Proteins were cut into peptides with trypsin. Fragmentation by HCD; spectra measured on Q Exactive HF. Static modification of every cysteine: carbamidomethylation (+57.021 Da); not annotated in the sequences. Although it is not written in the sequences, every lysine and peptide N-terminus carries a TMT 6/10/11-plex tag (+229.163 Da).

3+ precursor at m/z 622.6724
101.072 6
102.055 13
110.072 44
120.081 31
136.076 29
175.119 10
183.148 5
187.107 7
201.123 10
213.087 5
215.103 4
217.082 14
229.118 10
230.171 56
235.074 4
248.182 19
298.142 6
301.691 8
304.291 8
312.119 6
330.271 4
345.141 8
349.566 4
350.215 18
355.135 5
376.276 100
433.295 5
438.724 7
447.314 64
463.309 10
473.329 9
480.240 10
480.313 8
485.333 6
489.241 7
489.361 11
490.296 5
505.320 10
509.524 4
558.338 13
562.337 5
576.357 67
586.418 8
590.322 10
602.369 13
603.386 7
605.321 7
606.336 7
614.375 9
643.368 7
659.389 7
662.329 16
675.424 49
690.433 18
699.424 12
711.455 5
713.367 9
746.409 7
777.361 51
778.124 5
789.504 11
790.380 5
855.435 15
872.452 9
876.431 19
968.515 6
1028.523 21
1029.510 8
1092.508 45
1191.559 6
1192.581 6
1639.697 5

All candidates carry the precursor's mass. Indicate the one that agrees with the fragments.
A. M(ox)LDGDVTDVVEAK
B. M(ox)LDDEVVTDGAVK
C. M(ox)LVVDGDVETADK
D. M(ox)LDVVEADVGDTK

Chosen: A (M(ox)LDGDVTDVVEAK). Ion types: b and y; matched: 11 for A, 3 for B, 3 for C and 3 for D.

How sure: 0.99
What each peak is:
376.28: y1
447.31: y2
576.36: y3
675.42: y4
490.30: b2
605.32: b3
662.33: b4
777.36: b5
876.43: b6
1092.51: b8
1191.56: b9
558.34: y3-H2O
713.37: b5-CH4SO
187.11: internal-DV-CO
201.12: internal-VT
215.10: internal-DV
217.08: internal-TD
229.12: internal-LD
102.06: imm E
230.17: cleaved tag